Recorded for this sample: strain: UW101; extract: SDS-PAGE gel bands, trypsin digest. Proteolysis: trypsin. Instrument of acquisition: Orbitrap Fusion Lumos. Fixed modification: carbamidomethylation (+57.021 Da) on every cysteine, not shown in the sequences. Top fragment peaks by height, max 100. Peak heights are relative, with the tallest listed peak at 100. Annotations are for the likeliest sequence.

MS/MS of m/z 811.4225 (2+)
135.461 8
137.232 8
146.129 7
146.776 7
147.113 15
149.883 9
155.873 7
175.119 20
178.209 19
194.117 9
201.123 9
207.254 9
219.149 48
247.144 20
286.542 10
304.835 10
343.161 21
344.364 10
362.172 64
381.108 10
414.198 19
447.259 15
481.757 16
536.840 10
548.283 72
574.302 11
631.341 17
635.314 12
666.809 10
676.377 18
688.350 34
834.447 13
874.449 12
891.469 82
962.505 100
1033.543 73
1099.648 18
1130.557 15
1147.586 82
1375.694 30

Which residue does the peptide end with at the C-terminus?
Arginine, i.e. R.

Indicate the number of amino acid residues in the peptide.
It has 15 residues.

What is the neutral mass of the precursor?
Evaluating 2 × (m/z − 1.00728) gives 1620.830 Da.

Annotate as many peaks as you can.
175.119 is y1 +R | 548.283 is y4 +PFE | 676.377 is y5 +K | 834.447 is y7 +SA | 891.469 is y8 +G | 962.505 is y9 +A | 481.757 is y9++ | 1033.543 is y10 +A | 1147.586 is y11 +N | 574.302 is y11++ | 1375.694 is y13 +DL | 688.350 is y13++ | 247.144 is b2 +FV | 362.172 is b3 +D | 874.449 is y8-NH3 | 1130.557 is y11-NH3 | 219.149 is a2 | 343.161 is internal DLN | 414.198 is internal DLNA

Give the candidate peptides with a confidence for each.
  FVDLNAAGSAKPFER [0.99]

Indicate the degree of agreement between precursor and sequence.
Expected m/z 811.4203; deviation +2.7 ppm.

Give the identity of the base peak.
m/z 962.505 is due to y9, that is, the last 9 residues (AGSAKPFER), charge 1+.

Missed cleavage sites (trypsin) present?
Count: 0.